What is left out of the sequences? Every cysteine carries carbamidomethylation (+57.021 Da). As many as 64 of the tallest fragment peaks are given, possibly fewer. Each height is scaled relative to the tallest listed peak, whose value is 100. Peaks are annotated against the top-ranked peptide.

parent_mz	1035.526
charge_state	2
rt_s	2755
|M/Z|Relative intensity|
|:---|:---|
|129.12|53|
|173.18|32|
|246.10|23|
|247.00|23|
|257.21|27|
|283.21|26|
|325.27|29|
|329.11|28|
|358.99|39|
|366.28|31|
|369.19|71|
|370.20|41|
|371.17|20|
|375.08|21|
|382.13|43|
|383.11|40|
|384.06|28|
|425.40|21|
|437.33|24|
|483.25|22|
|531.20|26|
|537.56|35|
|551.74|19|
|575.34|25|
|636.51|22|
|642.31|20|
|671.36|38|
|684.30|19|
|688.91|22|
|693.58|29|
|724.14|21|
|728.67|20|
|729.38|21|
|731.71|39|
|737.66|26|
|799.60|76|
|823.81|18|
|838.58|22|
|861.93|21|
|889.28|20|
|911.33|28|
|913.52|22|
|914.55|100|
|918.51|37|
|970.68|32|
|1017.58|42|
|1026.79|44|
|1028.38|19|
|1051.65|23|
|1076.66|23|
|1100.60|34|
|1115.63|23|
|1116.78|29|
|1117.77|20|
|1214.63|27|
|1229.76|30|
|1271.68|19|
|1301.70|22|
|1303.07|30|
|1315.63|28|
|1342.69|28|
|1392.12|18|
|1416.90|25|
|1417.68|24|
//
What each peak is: 129.12: b2 | 246.10: y2 | 636.51: b13++ | 671.36: y6 | 728.67: b8 | 799.60: y8 | 914.55: y9 | 970.68: b10 | 1026.79: parent-H2O++ | 1100.60: y11 | 1229.76: y12 | 1271.68: b13 | 1342.69: y13
Best hit: AGLKSGDVIESVN[Deamidated]GAPVNDAR
Confidence: favoured
Lower-ranked matches: n/a
Measured neutral mass: 2069.037 Da

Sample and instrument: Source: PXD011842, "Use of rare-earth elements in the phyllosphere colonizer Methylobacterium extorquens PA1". Organism of origin: Methylorubrum extorquens PA1. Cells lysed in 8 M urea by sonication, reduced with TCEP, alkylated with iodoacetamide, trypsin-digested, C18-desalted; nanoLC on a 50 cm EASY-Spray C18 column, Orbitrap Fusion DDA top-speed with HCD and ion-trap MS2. Sample conditions: strain: PA1; material: bacterial cells. Digestion: trypsin. Instrument: Orbitrap Fusion, HCD. Fragment tolerance: 0.5 m/z.